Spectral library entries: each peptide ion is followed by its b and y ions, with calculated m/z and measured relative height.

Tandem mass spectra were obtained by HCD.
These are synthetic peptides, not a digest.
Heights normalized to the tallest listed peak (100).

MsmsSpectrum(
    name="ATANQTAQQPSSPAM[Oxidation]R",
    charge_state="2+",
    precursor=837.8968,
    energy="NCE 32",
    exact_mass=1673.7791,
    peak_list=[(173.09, 5.0, "b2"), (175.12, 4.0, "y1"), (244.13, 1.0, "b3"), (322.15, 2.0, "y2"), (358.17, 7.0, "b4"), (486.23, 10.0, "b5"), (490.24, 25.0, "y4"), (577.28, 9.0, "y5"), (587.28, 6.0, "b6"), (595.29, 2.0, "y11++"), (658.32, 5.0, "b7"), (659.31, 2.0, "y12++"), (664.31, 4.0, "y6"), (761.36, 100.0, "y7"), (786.37, 6.0, "b8"), (889.42, 26.0, "y8"), (914.43, 7.0, "b9"), (1017.48, 22.0, "y9"), (1088.52, 23.0, "y10"), (1098.52, 1.0, "b11"), (1189.56, 21.0, "y11"), (1317.62, 4.0, "y12"), (1431.66, 1.0, "y13")]
)

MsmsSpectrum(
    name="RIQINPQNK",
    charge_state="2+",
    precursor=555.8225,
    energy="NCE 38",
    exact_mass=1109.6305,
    peak_list=[(147.11, 31.0, "y1"), (261.16, 16.0, "y2"), (313.19, 3.0, "b5++"), (398.25, 18.0, "b3"), (486.27, 8.0, "y4"), (511.34, 20.0, "b4"), (625.38, 100.0, "b5"), (722.43, 4.0, "b6"), (850.49, 22.0, "b7"), (964.53, 7.0, "b8")]
)

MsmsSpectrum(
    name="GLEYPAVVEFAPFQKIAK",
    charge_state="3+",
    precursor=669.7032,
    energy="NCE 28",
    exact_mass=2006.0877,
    peak_list=[(147.11, 3.0, "y1"), (171.11, 38.0, "b2"), (218.15, 4.0, "y2"), (300.16, 27.0, "b3"), (331.23, 2.0, "y3"), (416.26, 5.0, "y7++"), (463.22, 4.0, "b4"), (560.27, 5.0, "b5"), (589.83, 1.0, "y10++"), (639.37, 6.0, "y11++"), (688.90, 6.0, "y12++"), (724.42, 6.0, "y13++"), (772.95, 100.0, "y14++"), (831.51, 24.0, "y7"), (854.48, 44.0, "y15++"), (902.55, 13.0, "y8"), (919.00, 31.0, "y16++"), (1049.61, 13.0, "y9"), (1178.66, 14.0, "y10"), (1277.73, 12.0, "y11"), (1376.79, 2.0, "y12")]
)

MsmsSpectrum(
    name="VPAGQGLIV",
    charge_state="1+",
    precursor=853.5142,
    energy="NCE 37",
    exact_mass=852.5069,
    peak_list=[(197.13, 100.0, "b2"), (231.17, 21.5, "y2"), (268.17, 44.1, "b3"), (325.19, 62.4, "b4"), (453.25, 45.2, "b5"), (510.27, 70.9, "b6"), (623.35, 67.7, "b7"), (736.44, 19.4, "b8"), (754.45, 18.3, "y8")]
)

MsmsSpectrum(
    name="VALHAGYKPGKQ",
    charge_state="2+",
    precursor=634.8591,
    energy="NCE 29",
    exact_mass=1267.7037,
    peak_list=[(147.08, 29.0, "y1"), (171.11, 13.0, "b2"), (275.17, 5.0, "y2"), (284.20, 2.0, "b3"), (332.19, 3.0, "y3"), (421.26, 32.0, "b4"), (429.25, 60.0, "y4"), (492.29, 30.0, "b5"), (493.26, 100.0, "y9++"), (549.31, 9.0, "b6"), (549.81, 40.0, "y10++"), (557.34, 6.0, "y5"), (561.82, 48.0, "b11++"), (585.32, 20.0, "y11++"), (712.38, 11.0, "b7"), (720.40, 5.0, "y6"), (777.43, 47.0, "y7"), (840.47, 16.0, "b8"), (848.46, 65.0, "y8"), (985.52, 20.0, "y9"), (994.55, 4.0, "b10"), (1098.61, 4.0, "y10")]
)

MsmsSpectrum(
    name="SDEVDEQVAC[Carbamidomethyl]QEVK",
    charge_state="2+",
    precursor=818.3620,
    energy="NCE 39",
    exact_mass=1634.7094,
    peak_list=[(147.11, 17.0, "y1"), (203.07, 100.0, "b2"), (246.18, 15.0, "y2"), (332.11, 72.0, "b3"), (375.22, 8.0, "y3"), (431.18, 6.0, "b4"), (503.28, 11.0, "y4"), (546.20, 4.0, "b5"), (663.31, 25.0, "y5"), (675.25, 2.0, "b6"), (734.35, 37.0, "y6"), (833.42, 17.0, "y7"), (961.48, 5.0, "y8"), (1090.52, 4.0, "y9"), (1205.55, 8.0, "y10"), (1304.62, 1.0, "y11")]
)

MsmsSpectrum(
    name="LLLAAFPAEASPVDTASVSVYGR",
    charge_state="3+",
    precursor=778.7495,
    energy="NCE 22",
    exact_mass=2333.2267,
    peak_list=[(175.12, 6.5, "y1"), (227.18, 66.2, "b2"), (232.14, 6.5, "y2"), (340.26, 31.2, "b3"), (395.20, 6.5, "y3"), (411.30, 26.0, "b4"), (482.33, 29.9, "b5"), (581.30, 14.3, "y5"), (625.82, 13.0, "y12++"), (629.40, 55.9, "b6"), (669.34, 5.2, "y13++"), (680.37, 11.7, "y6"), (767.40, 24.7, "y7"), (838.44, 7.8, "y8"), (853.42, 100.0, "y17++"), (926.96, 52.0, "y18++"), (939.49, 6.5, "y9"), (962.48, 20.8, "y19++"), (997.99, 18.2, "y20++"), (1054.52, 36.4, "y10"), (1084.60, 7.8, "b11"), (1250.64, 19.5, "y12"), (1337.67, 5.2, "y13")]
)

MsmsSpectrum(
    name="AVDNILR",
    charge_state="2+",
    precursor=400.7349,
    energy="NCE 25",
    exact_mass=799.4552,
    peak_list=[(171.11, 20.0, "b2"), (175.12, 9.0, "y1"), (286.14, 3.0, "b3"), (288.20, 7.0, "y2"), (365.22, 3.0, "y6++"), (400.18, 1.0, "b4"), (401.29, 77.0, "y3"), (515.33, 16.0, "y4"), (630.36, 100.0, "y5"), (729.43, 3.0, "y6")]
)

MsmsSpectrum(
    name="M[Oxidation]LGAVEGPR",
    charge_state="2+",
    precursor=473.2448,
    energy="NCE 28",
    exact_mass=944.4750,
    peak_list=[(175.12, 1.0, "y1"), (261.13, 24.0, "b2"), (272.17, 1.0, "y2"), (318.15, 8.0, "b3"), (329.19, 17.0, "y3"), (389.19, 6.0, "b4"), (458.24, 20.0, "y4"), (488.25, 2.0, "b5"), (557.30, 16.0, "y5"), (628.34, 14.0, "y6"), (685.36, 100.0, "y7"), (798.45, 12.0, "y8")]
)